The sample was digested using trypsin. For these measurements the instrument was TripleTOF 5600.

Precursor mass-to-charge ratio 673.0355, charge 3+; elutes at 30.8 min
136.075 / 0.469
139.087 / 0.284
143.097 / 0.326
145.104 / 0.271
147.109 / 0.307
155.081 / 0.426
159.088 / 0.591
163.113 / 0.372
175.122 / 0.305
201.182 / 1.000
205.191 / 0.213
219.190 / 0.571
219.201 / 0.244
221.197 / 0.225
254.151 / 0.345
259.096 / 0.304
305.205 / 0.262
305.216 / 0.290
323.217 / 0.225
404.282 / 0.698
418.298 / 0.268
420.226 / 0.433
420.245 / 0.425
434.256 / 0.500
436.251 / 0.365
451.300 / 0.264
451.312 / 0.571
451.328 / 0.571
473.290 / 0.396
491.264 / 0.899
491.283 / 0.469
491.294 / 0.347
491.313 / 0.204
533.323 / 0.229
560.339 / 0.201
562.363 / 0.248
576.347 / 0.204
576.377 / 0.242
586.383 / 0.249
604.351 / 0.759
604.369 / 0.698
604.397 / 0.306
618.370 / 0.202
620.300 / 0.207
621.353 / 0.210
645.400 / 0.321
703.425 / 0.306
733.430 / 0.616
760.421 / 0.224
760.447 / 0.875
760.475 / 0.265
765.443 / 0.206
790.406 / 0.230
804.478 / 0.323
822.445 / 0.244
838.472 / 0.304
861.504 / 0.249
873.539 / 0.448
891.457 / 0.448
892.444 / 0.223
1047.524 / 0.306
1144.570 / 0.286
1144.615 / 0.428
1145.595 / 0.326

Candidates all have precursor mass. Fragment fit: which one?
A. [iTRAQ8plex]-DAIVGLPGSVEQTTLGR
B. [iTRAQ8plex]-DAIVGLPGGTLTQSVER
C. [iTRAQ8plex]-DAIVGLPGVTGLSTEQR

Answer: C, [iTRAQ8plex]-DAIVGLPGVTGLSTEQR. Matching the b and y ions to the spectrum gives 9 for A, 9 for B and 12 for C.

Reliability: 0.99
What each peak is: [(175.12, "y1"), (254.15, "int(PGV)"), (305.22, "whole tag"), (420.25, "b1"), (491.28, "b2"), (576.38, "a3"), (604.37, "b3"), (620.30, "y5"), (703.43, "b4"), (760.45, "b5"), (790.41, "y7"), (873.54, "b6"), (891.46, "y8"), (1047.52, "y10"), (1144.62, "y11")]